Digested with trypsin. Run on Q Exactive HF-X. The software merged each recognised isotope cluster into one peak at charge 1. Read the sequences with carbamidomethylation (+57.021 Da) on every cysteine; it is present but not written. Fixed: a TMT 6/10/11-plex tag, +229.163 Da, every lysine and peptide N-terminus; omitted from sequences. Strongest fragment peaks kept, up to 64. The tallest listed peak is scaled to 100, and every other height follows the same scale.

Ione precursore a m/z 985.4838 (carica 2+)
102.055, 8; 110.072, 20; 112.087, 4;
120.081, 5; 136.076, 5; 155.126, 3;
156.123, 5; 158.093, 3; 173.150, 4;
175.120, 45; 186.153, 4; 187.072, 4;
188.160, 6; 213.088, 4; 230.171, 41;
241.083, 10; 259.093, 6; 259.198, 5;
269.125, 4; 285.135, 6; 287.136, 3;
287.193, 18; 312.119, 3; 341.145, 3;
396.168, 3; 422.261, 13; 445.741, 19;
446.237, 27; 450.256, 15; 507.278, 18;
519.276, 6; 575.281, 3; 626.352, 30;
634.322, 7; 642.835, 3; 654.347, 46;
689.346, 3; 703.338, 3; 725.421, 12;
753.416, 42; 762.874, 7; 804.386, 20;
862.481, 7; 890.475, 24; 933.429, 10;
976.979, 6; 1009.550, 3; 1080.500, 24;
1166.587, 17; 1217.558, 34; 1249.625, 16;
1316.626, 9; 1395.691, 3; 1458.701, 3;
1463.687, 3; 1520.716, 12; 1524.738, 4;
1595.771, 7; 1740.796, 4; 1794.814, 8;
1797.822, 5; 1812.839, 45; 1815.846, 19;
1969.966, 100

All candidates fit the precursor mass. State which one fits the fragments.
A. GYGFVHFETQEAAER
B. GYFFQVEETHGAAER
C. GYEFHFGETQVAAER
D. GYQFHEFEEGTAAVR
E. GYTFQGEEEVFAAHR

The answer is GYGFVHFETQEAAER, option A. Matched b and y ion counts: 24 for A, 8 for B, 8 for C, 4 for D and 4 for E.

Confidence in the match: 99%
Peak annotations: {"175.12": "y1", "446.24": "y4", "575.28": "y5", "703.34": "y6", "804.39": "y7", "933.43": "y8", "1080.50": "y9", "1217.56": "y10", "1316.63": "y11", "1463.69": "y12", "1520.72": "y13", "287.19": "b1", "450.26": "b2", "507.28": "b3", "654.35": "b4", "753.42": "b5", "890.48": "b6", "519.28": "b7^2", "1166.59": "b8", "634.32": "b9^2", "1395.69": "b10", "1524.74": "b11", "762.87": "b11^2", "1595.77": "b12", "158.09": "y1-17", "287.14": "y2-17", "1249.63": "b9-18", "689.35": "b10-18^2", "259.20": "a1", "422.26": "a2", "626.35": "a4", "725.42": "a5", "862.48": "a6", "976.98": "precursor-17^2", "1969.97": "precursor", "285.14": "int. HF", "102.06": "immonium E", "110.07": "immonium H", "112.09": "immonium R-17", "120.08": "immonium F", "136.08": "immonium Y", "230.17": "cleaved tag"}